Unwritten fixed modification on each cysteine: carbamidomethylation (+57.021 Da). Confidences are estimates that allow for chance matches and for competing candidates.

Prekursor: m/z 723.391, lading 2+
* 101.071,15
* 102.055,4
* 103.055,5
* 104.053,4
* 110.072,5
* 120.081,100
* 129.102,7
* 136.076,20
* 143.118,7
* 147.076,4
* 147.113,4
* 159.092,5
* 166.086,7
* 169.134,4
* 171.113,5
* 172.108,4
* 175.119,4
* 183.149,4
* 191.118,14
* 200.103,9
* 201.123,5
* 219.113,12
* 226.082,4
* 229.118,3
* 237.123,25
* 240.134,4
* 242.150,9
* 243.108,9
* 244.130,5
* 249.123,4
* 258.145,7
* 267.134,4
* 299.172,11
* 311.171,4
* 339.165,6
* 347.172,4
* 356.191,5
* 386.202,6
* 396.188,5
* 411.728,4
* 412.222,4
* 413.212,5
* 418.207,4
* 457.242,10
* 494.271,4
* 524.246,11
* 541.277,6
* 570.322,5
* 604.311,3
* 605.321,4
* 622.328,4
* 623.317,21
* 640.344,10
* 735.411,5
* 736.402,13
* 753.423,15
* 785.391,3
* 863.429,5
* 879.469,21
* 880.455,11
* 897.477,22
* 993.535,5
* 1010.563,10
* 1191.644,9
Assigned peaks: 120.081 (immonium F), 237.123 (y2), 897.477 (b9), 879.469 (b9-H2O), 623.317 (b6-NH3), 101.071 (a1), 753.423 (b7), 736.402 (b7-NH3), 219.113 (y2-H2O), 880.455 (b9-NH3), 524.246 (b5-NH3), 299.172 (int LGQ), 1010.563 (b10), 640.344 (b6), 200.103 (int QA), 242.150 (int IQ), 243.108 (b2), 1191.644 (b12-H2O), 143.118 (int LG-CO), 258.145 (int ISG), 339.165 (b3-NH3), 386.202 (int SGIQ), 541.277 (b5), 413.212 (b4), 396.188 (b4-NH3), 171.113 (int LG), 356.191 (b3), 993.535 (b10-NH3), 735.411 (b7-H2O), 201.123 (int IS), 622.328 (b6-H2O), 418.207 (y4-H2O), 240.134 (int ISG-H2O), 347.172 (int QAF), 172.108 (int QA-CO), 226.082 (b2-NH3)
Rank 1: QNLGQVISGIQAFA
How sure: near certain
Chemical formula: C64H104N18O20 | Theoretical neutral mass: 1444.7674 Da | Explained intensity: 73% | Source protein: Uncharacterized protein (NEMVEDRAFT_v1g200105, A7RPE6) | Position in protein: 1214-1227 | Measured neutral mass: 1444.767 Da | Cleavage: one end was not made by the enzyme

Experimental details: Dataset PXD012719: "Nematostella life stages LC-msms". The sample was taken from Nematostella vectensis. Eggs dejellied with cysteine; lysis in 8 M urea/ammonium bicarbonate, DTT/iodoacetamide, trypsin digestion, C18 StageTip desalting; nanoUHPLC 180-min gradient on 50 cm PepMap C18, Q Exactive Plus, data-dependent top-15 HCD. Digestion: trypsin. Charge deconvolution was applied to those fragments whose charge was readable.